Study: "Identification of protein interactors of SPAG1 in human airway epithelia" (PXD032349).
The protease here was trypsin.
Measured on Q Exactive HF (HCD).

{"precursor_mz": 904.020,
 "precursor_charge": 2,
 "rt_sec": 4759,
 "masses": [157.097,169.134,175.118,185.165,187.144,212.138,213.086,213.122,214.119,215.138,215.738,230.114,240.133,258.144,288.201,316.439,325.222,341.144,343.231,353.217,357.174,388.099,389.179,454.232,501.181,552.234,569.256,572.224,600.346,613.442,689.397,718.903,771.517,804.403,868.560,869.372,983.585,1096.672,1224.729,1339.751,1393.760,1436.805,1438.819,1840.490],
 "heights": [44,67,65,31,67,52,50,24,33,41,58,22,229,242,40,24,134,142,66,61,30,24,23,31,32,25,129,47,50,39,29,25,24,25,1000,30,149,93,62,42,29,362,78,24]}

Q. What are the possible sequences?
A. VGTIPDQLDPGTLIVIR (prob. 99%)

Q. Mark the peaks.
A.
157.10	b_2
175.12	y_1
187.14	internal TI-CO
213.09	internal PD
215.14	internal TI
240.13	b_3-H2O
258.14	b_3
288.20	y_2
341.14	internal PDQ
353.22	b_4-H2O
357.17	internal DQL
454.23	internal IPDQ
569.26	internal PDQLD
613.44	y_5
718.90	y_13 2+
771.52	y_7
868.56	y_8
983.59	y_9
1096.67	y_10
1224.73	y_11
1339.75	y_12
1436.81	y_13

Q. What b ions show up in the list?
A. b2 and b3.